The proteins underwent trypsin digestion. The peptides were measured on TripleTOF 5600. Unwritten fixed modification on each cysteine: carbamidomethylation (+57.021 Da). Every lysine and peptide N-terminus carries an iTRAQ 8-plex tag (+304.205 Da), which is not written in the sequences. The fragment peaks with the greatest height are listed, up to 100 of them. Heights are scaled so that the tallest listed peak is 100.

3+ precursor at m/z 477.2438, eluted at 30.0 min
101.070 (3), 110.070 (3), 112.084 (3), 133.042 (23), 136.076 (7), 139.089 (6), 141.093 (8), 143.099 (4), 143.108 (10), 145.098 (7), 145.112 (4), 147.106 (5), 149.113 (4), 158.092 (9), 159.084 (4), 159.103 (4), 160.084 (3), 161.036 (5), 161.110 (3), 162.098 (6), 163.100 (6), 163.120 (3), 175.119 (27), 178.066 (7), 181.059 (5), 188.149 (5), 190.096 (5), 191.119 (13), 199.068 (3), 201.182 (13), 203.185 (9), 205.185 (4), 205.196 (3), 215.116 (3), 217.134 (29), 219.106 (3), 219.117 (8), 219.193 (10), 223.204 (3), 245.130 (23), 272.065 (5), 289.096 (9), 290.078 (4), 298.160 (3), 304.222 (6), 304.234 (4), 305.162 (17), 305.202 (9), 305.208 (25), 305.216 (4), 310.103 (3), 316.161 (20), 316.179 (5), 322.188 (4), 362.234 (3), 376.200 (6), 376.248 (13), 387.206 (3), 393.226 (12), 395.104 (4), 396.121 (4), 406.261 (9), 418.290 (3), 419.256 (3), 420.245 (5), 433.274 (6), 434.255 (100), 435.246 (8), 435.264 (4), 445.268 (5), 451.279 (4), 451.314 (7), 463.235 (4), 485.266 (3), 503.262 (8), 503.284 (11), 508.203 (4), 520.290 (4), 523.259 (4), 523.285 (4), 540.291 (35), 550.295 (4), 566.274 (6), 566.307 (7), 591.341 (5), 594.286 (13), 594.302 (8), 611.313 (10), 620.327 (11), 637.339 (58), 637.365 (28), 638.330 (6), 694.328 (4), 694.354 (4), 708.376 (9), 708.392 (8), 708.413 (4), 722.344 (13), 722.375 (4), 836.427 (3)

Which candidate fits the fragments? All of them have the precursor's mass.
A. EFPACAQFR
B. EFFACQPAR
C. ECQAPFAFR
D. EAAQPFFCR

Chosen: C (ECQAPFAFR).

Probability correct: 99%
Peak identities: 101.070 (imm. Q); 133.042 (imm. C(cam)); 158.092 (y1-NH3); 175.119 (y1); 305.162 (y2-NH3); 322.188 (y2); 376.200 (y3-NH3); 393.226 (y3); 406.261 (a1); 434.255 (b1); 463.235 (PFAF internal); 523.259 (y4-NH3); 540.291 (y4); 594.286 (b2); 620.327 (y5-NH3); 637.339 (y5); 694.354 (a3); 708.376 (y6); 722.344 (b3); 836.427 (y7)